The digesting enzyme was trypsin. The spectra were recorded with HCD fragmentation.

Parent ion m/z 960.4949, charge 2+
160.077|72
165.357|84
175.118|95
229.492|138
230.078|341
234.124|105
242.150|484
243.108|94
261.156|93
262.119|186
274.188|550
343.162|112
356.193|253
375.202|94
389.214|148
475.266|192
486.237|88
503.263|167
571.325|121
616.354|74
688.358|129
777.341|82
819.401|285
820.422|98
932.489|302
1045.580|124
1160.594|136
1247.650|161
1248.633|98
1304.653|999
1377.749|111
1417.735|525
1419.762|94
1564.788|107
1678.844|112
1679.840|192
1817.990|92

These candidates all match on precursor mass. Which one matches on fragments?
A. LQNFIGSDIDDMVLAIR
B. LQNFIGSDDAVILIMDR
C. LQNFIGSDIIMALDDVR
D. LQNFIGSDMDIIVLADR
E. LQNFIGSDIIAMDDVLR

LQNFIGSDIIMALDDVR, candidate C. The number of matched b and y ions is 13 for A, 12 for B, 17 for C, 12 for D and 14 for E.

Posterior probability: 90%
Explained peaks: 1304.65 [y12]; 274.19 [y2]; 1417.74 [y13]; 242.15 [b2]; 932.49 [y8]; 819.40 [y7]; 356.19 [b3]; 1679.84 [y15 isotope]; 475.27 [a4]; 262.12 [int(NF)]; 503.26 [b4]; 1247.65 [y11]; 389.21 [y3]; 1160.59 [y10]; 688.36 [y6]; 1045.58 [y9]; 1678.84 [y15]; 1564.79 [y14]; 234.12 [int(NF-CO)]; 175.12 [y1]; 243.11 [int(QN)]; 375.20 [int(NFI)]; 486.24 [b4-NH3]; 616.35 [b5]